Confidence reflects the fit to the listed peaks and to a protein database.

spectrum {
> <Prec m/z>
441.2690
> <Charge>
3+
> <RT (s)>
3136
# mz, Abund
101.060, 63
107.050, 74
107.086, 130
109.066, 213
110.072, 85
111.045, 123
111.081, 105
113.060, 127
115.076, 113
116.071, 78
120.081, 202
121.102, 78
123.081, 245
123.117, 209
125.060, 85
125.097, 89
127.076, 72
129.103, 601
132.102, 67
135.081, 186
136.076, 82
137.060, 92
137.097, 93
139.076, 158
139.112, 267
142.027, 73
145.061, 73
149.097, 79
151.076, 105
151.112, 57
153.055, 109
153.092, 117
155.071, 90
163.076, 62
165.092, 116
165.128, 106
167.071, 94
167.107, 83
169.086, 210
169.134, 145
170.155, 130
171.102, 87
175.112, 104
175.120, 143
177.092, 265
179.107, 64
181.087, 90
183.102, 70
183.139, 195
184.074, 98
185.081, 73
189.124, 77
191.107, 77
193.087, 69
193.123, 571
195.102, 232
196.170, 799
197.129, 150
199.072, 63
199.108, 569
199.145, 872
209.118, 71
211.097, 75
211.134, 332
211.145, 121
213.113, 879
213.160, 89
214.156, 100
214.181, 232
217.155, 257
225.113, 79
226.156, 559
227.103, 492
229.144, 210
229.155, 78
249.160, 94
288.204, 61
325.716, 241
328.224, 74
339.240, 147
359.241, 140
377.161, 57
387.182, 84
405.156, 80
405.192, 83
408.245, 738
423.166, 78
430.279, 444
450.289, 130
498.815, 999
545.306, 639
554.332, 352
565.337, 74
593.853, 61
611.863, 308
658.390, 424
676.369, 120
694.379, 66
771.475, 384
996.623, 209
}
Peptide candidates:
* VPEPKIIDAALR - 99%
Mods: none | Calculated mass: 1320.7765 Da | Share of listed intensity explained: 28% | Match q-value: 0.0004 | Source protein: Cytochrome c oxidase subunit 5A, mitochondrial (Cox5a, P12787) | Protein positions: 79-90 | Taxon: Mus musculus | Precursor neutral mass: 1320.785 Da | Order not fixed by the main ion series: none
Annotation: 169.13 is a2 | 175.12 is y1 | 197.13 is b2 | 288.20 is y2 | 339.24 is internal PKI | 359.24 is y3 | 408.25 is y11+++ | 430.28 is y4 | 450.29 is y8++ | 498.82 is y9++ | 545.31 is y5 | 554.33 is y10-H2O++ | 565.34 is b11-H2O++ | 611.86 is y11++ | 658.39 is y6 | 771.48 is y7 | 996.62 is y9

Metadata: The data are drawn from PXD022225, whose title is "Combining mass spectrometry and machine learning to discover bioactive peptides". The sample was sourced from Mus musculus. Sample details: material: brain; strain: C57BL/KS; genotype: Lepr db/+; health: lean control; time: age 15 weeks. The peptides were analyzed without enzymatic digestion. Fragmentation method: HCD.